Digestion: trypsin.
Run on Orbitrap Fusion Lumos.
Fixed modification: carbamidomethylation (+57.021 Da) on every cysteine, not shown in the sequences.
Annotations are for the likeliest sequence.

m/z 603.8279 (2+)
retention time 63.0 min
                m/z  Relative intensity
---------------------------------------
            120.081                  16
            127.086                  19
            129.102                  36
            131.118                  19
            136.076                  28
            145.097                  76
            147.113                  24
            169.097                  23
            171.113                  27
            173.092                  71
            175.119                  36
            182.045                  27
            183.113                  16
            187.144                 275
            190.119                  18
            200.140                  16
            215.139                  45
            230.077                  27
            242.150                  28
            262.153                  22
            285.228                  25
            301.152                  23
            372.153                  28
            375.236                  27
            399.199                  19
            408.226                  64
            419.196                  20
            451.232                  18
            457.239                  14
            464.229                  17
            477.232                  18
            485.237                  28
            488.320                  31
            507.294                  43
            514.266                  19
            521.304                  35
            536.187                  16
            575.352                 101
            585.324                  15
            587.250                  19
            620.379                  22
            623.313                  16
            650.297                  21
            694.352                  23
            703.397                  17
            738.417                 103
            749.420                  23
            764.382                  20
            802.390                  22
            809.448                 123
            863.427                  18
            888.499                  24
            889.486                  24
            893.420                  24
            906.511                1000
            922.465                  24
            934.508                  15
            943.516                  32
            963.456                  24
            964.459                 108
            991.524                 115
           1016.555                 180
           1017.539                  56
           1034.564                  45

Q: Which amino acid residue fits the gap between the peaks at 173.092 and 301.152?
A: The match is glutamine (Q): gap 128.060, residue mass 128.059.

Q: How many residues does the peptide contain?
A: Length: 11 residues.

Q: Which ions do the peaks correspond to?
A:
136.076  immonium Y
145.097  a2
169.097  internal-PA
173.092  b2
175.119  y1
262.153  y2
301.152  b3
375.236  y3
419.196  internal-PAYS
451.232  b5-H2O
488.320  y4
575.352  y5
738.417  y6
809.448  y7
888.499  y8-H2O
889.486  y8-NH3
906.511  y8
1016.555  y9-H2O
1017.539  y9-NH3
1034.564  y9

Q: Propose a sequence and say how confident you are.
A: {"TAQPAYSILSR": "99%"}
Probable second peptide in the scan: TLGGQEIVFNK, charge 2, m/z 603.33; its peaks: y1 147.113, b2 215.139, y3 408.226, b5 457.239, y4 507.294, y5 620.379, y6 749.420, y8 934.508, y9 991.524